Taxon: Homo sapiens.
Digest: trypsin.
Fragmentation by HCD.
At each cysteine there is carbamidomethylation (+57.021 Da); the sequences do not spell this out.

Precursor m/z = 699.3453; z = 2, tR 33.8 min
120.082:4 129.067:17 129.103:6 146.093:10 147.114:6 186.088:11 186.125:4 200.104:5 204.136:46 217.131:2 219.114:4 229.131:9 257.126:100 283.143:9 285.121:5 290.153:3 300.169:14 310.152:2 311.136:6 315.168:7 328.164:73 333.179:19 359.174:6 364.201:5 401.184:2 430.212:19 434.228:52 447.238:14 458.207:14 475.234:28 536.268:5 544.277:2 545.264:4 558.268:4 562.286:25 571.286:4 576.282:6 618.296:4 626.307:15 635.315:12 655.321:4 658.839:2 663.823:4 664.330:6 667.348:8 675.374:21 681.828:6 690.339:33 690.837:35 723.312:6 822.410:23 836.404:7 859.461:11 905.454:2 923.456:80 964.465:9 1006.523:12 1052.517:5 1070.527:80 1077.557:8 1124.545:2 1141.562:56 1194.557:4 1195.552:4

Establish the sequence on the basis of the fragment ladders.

The neutral mass of the precursor (m/z 699.3453, 2+) is 1396.676 Da.

The y ladder begins at 19.018 (water plus a proton) and is read from the C-terminus:
y1 147.114: +128.096 = K
y2 204.136: +57.022 = G
y3 333.179: +129.043 = E
y4 434.228: +101.049 = T
y5 562.286: +128.058 = Q
y6 675.374: +113.088 = L/I
y7 822.410: +147.036 = M(+15.99)
y8 923.456: +101.046 = T
y9 1070.527: +147.071 = F
y10 1141.562: +71.035 = A
How far from the last y ion to MH+? 256.12 = maybe Q + Q

b fragments, read from the N-terminus, starting with one proton (1.007):
b ion 129.067: +128.060 = a gap consistent with Q, or A + G
b ion 257.126: +128.059 = Q
b ion 328.164: +71.038 = A
b ion 475.234: +147.070 = F
b ion 576.282: +101.048 = T
b ion 723.312: +147.030 = M(+15.99)
b ion 836.404: +113.092 = L/I
b ion 964.465: +128.061 = Q
b ion 1194.557: +230.092 = a gap consistent with E + T, or M + V
(MH+ - H2O) less the final b ion: 185.12 = a gap consistent with G + K

Partial sequence: (128.060 Da)QAFTM(+15.99)LQTEGK. L is written for L/I.

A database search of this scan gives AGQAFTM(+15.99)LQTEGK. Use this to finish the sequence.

128.060 = AG (calculated 128.059)
Whole peptide: calculated 1396.666 Da, measured 1396.676.

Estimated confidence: 99%
Annotation: imm(F) 120.082, b2 129.067, y1-H2O 129.103, y1 147.114, GQ internal 186.088, y2-H2O 186.125, QA internal 200.104, y2 204.136, AF internal 219.114, a3 229.131, b3 257.126, a4 300.169, b4-H2O 310.152, b4-NH3 311.136, y3-H2O 315.168, b4 328.164, y3 333.179, y4 434.228, a5 447.238, b5-NH3 458.207, b5 475.234, y5-H2O 544.277, y5-NH3 545.264, b6-H2O 558.268, y5 562.286, y10++ 571.286, b6 576.282, y11-H2O++ 626.307, y11++ 635.315, y12++ 663.823, precursor-CH4SO++ 667.348, y6 675.374, precursor-H2O++ 690.339, precursor-NH3++ 690.837, b7 723.312, y7 822.410, b8 836.404, y8-CH4SO 859.461, y8-H2O 905.454, y8 923.456, b9 964.465, y9-CH4SO 1006.523, y9-H2O 1052.517, y9 1070.527, y10-NH3 1124.545, y10 1141.562, b11 1194.557, b11 M+1 1195.552